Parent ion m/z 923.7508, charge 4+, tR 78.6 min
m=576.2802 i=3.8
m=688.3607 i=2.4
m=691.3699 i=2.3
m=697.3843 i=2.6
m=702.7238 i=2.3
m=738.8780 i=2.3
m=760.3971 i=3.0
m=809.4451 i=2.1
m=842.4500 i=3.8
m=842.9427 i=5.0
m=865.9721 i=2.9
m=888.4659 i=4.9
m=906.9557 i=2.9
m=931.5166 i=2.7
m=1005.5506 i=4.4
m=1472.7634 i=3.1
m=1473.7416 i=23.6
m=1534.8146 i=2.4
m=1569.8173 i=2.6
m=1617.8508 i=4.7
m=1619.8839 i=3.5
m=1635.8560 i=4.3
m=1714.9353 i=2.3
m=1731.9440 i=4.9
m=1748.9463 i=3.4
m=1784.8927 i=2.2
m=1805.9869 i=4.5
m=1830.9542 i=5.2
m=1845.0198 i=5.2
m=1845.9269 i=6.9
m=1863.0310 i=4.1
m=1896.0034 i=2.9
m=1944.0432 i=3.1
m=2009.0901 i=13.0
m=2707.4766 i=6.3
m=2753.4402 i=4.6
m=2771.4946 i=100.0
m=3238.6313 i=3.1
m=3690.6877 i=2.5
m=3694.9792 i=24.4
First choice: YLQTLTTIAAEKNSTIIFPLPIDM[Oxidation]LQAIM[Oxidation]GPKQ, 0.90
Modified residues: oxidation on M24 and oxidation on M29
Theoretical neutral mass: 3690.9616 Da
Share of listed intensity explained: 35%
Backbone bonds with an ion: 10 of 32
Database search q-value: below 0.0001
Protein's organism: Bos taurus
Peak annotations:
m=576.2802 i=3.8 = y5+
m=688.3607 i=2.4 = unknown
m=691.3699 i=2.3 = unknown
m=697.3843 i=2.6 = unknown
m=702.7238 i=2.3 = unknown
m=738.8780 i=2.3 = unknown
m=760.3971 i=3.0 = y7+
m=809.4451 i=2.1 = unknown
m=842.4500 i=3.8 = y15++
m=842.9427 i=5.0 = unknown
m=865.9721 i=2.9 = b16-H2O++
m=888.4659 i=4.9 = y8+
m=906.9557 i=2.9 = unknown
m=931.5166 i=2.7 = b17++
m=1005.5506 i=4.4 = b9+
m=1472.7634 i=3.1 = unknown
m=1473.7416 i=23.6 = y13+
m=1534.8146 i=2.4 = b14+
m=1569.8173 i=2.6 = y14-NH3+
m=1617.8508 i=4.7 = b15-H2O+
m=1619.8839 i=3.5 = y15-CH4SO+
m=1635.8560 i=4.3 = b15+
m=1714.9353 i=2.3 = unknown
m=1731.9440 i=4.9 = b16-NH3+
m=1748.9463 i=3.4 = b16+
m=1784.8927 i=2.2 = unknown
m=1805.9869 i=4.5 = unknown
m=1830.9542 i=5.2 = y16+
m=1845.0198 i=5.2 = b17-NH3+
m=1845.9269 i=6.9 = unknown
m=1863.0310 i=4.1 = unknown
m=1896.0034 i=2.9 = unknown
m=1944.0432 i=3.1 = y17+
m=2009.0901 i=13.0 = b18+
m=2707.4766 i=6.3 = unknown
m=2753.4402 i=4.6 = unknown
m=2771.4946 i=100.0 = unknown
m=3238.6313 i=3.1 = unknown
m=3690.6877 i=2.5 = unknown
m=3694.9792 i=24.4 = unknown

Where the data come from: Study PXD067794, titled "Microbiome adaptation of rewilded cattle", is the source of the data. The sample under study is from Bos taurus. Digestion was done with trypsin. Tandem mass spectra were obtained on timsTOF Pro.